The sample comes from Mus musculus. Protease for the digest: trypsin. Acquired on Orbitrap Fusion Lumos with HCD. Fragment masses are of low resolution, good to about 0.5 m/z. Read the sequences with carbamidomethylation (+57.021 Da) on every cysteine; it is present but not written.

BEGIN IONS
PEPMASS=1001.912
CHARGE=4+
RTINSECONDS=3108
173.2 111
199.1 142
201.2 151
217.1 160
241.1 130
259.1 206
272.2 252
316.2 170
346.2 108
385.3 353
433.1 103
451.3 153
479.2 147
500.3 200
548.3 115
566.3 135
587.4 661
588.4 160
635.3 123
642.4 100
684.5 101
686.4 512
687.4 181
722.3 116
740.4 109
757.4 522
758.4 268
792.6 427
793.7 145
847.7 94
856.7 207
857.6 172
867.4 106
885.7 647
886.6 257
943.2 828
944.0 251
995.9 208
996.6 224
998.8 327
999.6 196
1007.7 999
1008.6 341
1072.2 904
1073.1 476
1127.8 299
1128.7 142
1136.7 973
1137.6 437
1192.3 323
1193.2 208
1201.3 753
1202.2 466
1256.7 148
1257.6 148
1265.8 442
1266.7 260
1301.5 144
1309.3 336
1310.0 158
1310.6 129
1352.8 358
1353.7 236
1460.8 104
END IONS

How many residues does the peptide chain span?
37 residues.

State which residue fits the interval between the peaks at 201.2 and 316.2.
The separation is 115.0, consistent with aspartate (D) at residue mass 115.0.

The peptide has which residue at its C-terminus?
Arginine, i.e. R.

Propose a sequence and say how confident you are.
VTDYSSSSEESESSEEEEEDGESETHDGTVAVSDIPR [almost certain, 99%]

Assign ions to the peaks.
173.2 a2, 201.2 b2, 272.2 y2, 316.2 b3, 385.3 y3, 451.3 a4, 479.2 b4, 500.3 y4, 548.3 b5-H2O, 566.3 b5, 587.4 y5, 588.4 y5 iso1, 635.3 b6-H2O, 684.5 y13^2, 686.4 y6, 687.4 y6 iso1, 722.3 b7-H2O, 740.4 b7 or y7-NH3, 757.4 y7, 758.4 y7 iso1, 792.6 y15^2, 885.7 y17^2, 943.2 y18^2, 996.6 b18^2 or y10-H2O, 1007.7 y19^2, 1072.2 y20^2, 1136.7 y21^2, 1201.3 y22^2, 1256.7 y23-H2O^2, 1265.8 y23^2, 1266.7 y12, 1301.5 b12, 1309.3 y24^2, 1310.6 b24-H2O^2, 1352.8 y25^2, 1460.8 y27^2

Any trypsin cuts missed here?
Zero missed sites.

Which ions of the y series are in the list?
y2, y3, y4, y5, y6, y7, y12, y13, y15, y17, y18, y19, y20, y21, y22, y23, y24, y25 and y27.